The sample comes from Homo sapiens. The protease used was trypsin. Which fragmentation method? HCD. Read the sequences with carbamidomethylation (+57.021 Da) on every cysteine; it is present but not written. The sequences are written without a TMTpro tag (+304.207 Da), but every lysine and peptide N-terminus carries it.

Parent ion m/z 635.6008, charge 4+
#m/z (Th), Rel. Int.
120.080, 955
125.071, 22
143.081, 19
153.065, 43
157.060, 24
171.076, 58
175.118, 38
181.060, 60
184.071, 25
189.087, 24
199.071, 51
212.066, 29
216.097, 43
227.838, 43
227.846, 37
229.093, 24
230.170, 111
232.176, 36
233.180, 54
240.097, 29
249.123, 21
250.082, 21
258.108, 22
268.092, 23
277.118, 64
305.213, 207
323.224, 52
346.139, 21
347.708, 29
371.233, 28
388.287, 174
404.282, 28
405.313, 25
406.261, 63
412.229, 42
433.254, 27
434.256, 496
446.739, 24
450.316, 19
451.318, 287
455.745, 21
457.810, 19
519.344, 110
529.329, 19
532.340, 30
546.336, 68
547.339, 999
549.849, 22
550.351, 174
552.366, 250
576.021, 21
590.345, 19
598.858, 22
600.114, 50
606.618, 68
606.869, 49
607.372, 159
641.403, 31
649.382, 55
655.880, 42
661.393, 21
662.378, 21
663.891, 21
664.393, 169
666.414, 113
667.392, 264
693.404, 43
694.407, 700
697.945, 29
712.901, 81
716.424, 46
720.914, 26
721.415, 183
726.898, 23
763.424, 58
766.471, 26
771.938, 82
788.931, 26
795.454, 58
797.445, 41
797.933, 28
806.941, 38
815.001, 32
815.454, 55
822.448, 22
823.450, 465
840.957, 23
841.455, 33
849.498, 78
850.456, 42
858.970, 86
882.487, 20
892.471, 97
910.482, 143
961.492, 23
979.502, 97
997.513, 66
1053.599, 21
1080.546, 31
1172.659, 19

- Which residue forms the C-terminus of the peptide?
  Lysine, written K.

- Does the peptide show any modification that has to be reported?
  No.

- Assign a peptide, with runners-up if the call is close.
  ELFESSTNNNKDTK
Confidence: 99%

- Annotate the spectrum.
  120.080 is Imm-F, 171.076 is internal ST-18, 189.087 is internal ST, 216.097 is internal TN, 229.093 is internal NN, 249.123 is internal FE-28, 277.118 is internal FE, 305.213 is whole tag, 406.261 is a(1), 434.256 is b(1), 451.318 is y(1), 519.344 is a(2), 529.329 is b(2)-18, 547.339 is b(2), 550.351 is y(4)(2+), 552.366 is y(2), 598.858 is y(5)-17(2+), 607.372 is y(5)(2+), 649.382 is y(3)-18, 655.880 is y(6)-17(2+), 661.393 is internal NNK, 662.378 is internal NKD, 664.393 is y(6)(2+), 666.414 is a(3), 667.392 is y(3), 694.407 is b(3), 712.901 is y(7)-17(2+), 721.415 is y(7)(2+), 763.424 is y(8)-17(2+), 771.938 is y(8)(2+), 795.454 is a(4), 806.941 is y(9)-17(2+), 815.454 is y(9)(2+), 823.450 is b(4), 850.456 is y(10)-17(2+), 858.970 is y(10)(2+), 882.487 is a(5), 892.471 is b(5)-18, 910.482 is b(5), 979.502 is b(6)-18, 997.513 is b(6), 1080.546 is b(7)-18

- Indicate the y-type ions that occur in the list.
  y1, y2, y3, y4, y5, y6, y7, y8, y9 and y10.

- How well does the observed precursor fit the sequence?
  Calculated m/z: 635.6010; error: -0.3 ppm.

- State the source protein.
  Unconventional myosin-VI (MYO6, Q9UM54), residues 619 to 632.